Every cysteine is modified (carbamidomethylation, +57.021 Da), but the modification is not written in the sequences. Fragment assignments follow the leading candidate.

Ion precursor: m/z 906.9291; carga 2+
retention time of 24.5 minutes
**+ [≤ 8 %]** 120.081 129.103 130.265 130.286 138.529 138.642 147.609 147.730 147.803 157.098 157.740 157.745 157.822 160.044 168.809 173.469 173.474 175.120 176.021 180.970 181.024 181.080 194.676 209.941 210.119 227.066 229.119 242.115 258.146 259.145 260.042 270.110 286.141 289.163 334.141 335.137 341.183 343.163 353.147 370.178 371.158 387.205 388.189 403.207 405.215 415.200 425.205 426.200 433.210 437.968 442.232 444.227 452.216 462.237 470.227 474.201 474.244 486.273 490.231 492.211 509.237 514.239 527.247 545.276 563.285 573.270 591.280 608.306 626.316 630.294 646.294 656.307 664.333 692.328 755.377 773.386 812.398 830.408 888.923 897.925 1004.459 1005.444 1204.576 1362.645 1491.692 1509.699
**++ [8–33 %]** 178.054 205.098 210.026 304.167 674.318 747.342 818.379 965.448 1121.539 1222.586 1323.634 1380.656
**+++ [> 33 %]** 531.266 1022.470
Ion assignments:
175.120 y1
289.163 y2
403.207 y3
474.244 y4
531.266 y5
646.294 y6
747.342 y7
818.379 y8
965.448 y9
1022.470 y10
1121.539 y11
1222.586 y12
1323.634 y13
1380.656 y14
1509.699 y15
205.098 b2
304.167 b3
433.210 b4
490.231 b5
591.280 b6
692.328 b7
514.239 y5-NH3
1004.459 y10-H2O
1005.444 y10-NH3
1204.576 y12-H2O
1362.645 y14-H2O
1491.692 y15-H2O
415.200 b4-H2O
573.270 b6-H2O
674.318 b7-H2O
773.386 b8-H2O
830.408 b9-H2O
405.215 a4
462.237 a5
563.285 a6
664.333 a7
897.925 precursor-H2O²⁺
129.103 int. GV-CO
157.098 int. GV
229.119 int. VE
258.146 int. TVG
286.141 int. GVE
343.163 int. GVEG
120.081 immonium F
First choice: FGVEGTTVGFATDGANNR
Match confidence: 0.99
Other possibilities: nothing close
Modifications: none; Chemical formula: C77H117N23O28; Calculated mass: 1811.8438 Da; Matched intensity: 76%; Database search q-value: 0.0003; Measured neutral mass: 1811.844 Da; Specificity: one end was not made by the enzyme; Order taken from the database: F1-G2

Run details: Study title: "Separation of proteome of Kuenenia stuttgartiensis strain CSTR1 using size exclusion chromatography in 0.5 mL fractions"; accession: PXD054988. The sample was sourced from Candidatus Kuenenia stuttgartensis. Conditions of this sample: run type: fraction series; strain: CSTR1; material: cell extract; extract: size exclusion fraction F4 (0.5 mL); fraction: F4. The digesting enzyme was trypsin. The instrument was Orbitrap Fusion, and the fragmentation method was HCD.